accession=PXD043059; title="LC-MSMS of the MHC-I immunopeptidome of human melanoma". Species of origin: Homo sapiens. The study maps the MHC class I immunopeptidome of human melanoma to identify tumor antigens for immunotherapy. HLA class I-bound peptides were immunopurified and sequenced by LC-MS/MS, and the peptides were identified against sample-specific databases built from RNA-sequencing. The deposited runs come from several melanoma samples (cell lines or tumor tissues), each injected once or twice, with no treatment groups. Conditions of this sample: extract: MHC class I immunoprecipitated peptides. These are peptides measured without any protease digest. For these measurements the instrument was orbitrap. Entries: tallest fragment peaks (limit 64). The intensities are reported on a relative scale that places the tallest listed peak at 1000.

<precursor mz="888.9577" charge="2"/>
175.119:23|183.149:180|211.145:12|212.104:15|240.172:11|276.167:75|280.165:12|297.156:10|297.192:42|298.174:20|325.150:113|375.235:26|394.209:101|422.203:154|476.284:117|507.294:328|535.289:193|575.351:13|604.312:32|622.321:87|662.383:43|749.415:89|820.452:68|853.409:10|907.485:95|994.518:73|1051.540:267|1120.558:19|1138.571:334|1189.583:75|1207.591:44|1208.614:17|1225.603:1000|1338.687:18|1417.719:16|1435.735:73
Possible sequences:
1. QVGGPISSGSSASSVTVTR (99%)
Modifications: none
Calculated mass: 1775.9014 Da
Precursor mass error: -0.3 ppm
Organism: Homo sapiens
Measured neutral mass: 1775.901 Da
Order not shown by the fragments: Q1-G4
Fragment annotation: y1 = 175.119 | int PI-CO = 183.149 | int PI = 211.145 | int GGP = 212.104 | y2 = 276.167 | int PIS-H2O = 280.165 | int PIS = 298.174 | b4-NH3 = 325.150 | y3 = 375.235 | b5-NH3 = 422.203 | y4 = 476.284 | b6-NH3 = 535.289 | y5 = 575.351 | b7-NH3 = 622.321 | y6 = 662.383 | y7 = 749.415 | y8 = 820.452 | b10-NH3 = 853.409 | y9 = 907.485 | y10 = 994.518 | y11 = 1051.540 | y12-H2O = 1120.558 | y12 = 1138.571 | y13-H2O = 1207.591 | y13 = 1225.603 | y14 = 1338.687 | y15-H2O = 1417.719 | y15 = 1435.735